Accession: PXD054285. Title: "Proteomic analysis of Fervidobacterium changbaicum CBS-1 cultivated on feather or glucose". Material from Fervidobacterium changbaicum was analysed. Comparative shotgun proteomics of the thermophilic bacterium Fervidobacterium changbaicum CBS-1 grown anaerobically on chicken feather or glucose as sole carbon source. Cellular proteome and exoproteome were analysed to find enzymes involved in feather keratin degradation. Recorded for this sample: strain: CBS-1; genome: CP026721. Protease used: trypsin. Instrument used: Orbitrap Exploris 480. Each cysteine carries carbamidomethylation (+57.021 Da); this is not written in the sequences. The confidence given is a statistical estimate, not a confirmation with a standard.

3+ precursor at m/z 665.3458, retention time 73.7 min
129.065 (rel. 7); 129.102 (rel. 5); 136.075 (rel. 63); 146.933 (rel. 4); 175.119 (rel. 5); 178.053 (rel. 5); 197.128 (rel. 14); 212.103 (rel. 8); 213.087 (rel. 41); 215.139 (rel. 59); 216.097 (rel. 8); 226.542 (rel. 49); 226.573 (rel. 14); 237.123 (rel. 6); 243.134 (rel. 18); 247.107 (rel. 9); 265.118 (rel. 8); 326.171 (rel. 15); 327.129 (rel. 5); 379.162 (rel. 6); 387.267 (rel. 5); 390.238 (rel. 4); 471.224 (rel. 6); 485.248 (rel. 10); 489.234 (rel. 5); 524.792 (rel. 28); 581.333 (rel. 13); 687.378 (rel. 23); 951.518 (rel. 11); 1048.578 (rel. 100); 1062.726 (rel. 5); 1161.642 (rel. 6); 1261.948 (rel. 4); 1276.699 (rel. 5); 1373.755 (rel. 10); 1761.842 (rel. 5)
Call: EIYTNPDIPSSFKDVIR
Estimated probability: 0.98
Other candidates: none in contention
Mods: none
Elemental formula: C90H140N22O29
Error: -0.0 ppm
Bond coverage: 8 of 16
Species: Fervidobacterium changbaicum
Measured neutral mass: 1993.016 Da
Specificity: one end was not made by the enzyme
Order not fixed by the main ion series: E1-I2, Y3-N5, S10-D14, V15-I16
Peaks accounted for: 175.119: y1; 387.267: y3; 951.518: y8; 1048.578: y9; 524.792: y9++; 1161.642: y10; 581.333: y10++; 1276.699: y11; 1373.755: y12; 687.378: y12++; 243.134: b2; 489.234: b4-H2O; 215.139: a2; 212.103: internal NP; 213.087: internal PD; 216.097: internal TN; 237.123: internal YT-CO; 247.107: internal YT-H2O; 265.118: internal YT; 326.171: internal PDI; 327.129: internal NPD; 379.162: internal YTN; 136.075: imm Y